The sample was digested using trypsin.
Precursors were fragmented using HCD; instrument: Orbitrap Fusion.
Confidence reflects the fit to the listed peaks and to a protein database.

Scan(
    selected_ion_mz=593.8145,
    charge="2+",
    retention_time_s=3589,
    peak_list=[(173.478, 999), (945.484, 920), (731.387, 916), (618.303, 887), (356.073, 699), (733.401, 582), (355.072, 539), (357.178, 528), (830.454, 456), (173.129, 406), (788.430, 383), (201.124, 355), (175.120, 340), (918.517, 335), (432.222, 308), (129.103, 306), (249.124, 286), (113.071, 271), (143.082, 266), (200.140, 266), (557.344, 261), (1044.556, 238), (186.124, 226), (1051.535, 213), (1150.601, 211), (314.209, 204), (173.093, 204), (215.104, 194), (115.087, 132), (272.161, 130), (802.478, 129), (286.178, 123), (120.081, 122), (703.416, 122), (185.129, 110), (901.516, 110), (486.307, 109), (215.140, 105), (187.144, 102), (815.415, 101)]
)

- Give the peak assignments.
  y1 175.120 | y3 432.222 | y4 618.303 | y5 731.387 | y6 830.454 | y7 945.484 | y8 1044.556 | b2 143.082 | b4 357.178 | a2 115.087

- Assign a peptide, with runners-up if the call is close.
  1. AAVDVLWQER, probability 0.99

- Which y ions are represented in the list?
  y1, y3, y4, y5, y6, y7 and y8.

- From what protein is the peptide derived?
  DUF374 domain-containing protein (DVU_1672, Q72BG4), residues 31 to 40.